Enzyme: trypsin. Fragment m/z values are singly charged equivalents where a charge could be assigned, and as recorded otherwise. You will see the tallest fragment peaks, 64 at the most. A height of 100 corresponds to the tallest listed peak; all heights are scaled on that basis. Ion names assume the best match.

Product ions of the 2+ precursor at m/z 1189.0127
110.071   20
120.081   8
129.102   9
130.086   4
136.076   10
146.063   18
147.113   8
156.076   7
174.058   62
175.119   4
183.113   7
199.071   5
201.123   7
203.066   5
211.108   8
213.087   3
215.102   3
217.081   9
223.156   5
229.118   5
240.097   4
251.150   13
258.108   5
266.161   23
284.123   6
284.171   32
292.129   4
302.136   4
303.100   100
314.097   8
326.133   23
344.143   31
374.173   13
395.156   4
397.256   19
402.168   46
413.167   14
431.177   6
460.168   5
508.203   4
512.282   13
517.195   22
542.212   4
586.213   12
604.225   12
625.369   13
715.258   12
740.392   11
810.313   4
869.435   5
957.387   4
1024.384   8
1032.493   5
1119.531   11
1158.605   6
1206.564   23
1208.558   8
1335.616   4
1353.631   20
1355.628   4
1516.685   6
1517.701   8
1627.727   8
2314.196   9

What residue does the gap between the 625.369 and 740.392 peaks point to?
Gap of 115.023 observed, consistent with residue mass 115.027 for aspartate (D).

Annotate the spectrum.
y1	147.113
y2	284.171
y3	397.256
y4	512.282
y5	625.369
y6	740.392
y7	869.435
y8	1032.493
y9	1119.531
y10	1206.564
y11	1353.631
y12	1516.685
b1	174.058
b2	303.100
b3	402.168
b4	517.195
b5	604.225
b8	1024.384
y1-18	129.102
y1-17	130.086
y2-18	266.161
y11-18	1335.616
y13-17	1627.727
b5-18	586.213
b6-18	715.258
a1	146.063
a3	374.173
internal-SE-18	199.071
internal-EV-28	201.123
internal-DS	203.066
internal-EV-18	211.108
internal-VD	215.102
internal-SE	217.081
internal-IH-28	223.156
internal-EV	229.118
internal-EQ-18	240.097
internal-IH	251.150
internal-EQ	258.108
internal-VDS-18	284.123
internal-QY	292.129
internal-VDS	302.136
internal-EVD-18	326.133
internal-EVD	344.143
internal-EVDS	431.177
internal-DSEQ	460.168
internal-SEQY	508.203
imm H	110.071
imm F	120.081
imm Y	136.076
y12 13C	1517.701

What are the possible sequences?
(ac)-MEVDSEQYFSSYEDLDIHK
Confidence: 0.99

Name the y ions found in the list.
y1, y2, y3, y4, y5, y6, y7, y8, y9, y10, y11 and y12.

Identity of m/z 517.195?
Ion: b4. m/z: 517.195. Corresponds to the first 4 residues (MEVD), charge 1+.

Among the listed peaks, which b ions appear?
b1, b2, b3, b4, b5 and b8.

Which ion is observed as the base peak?
At m/z 303.100 the ion is b2, which denotes the first 2 residues (ME), charge 1+.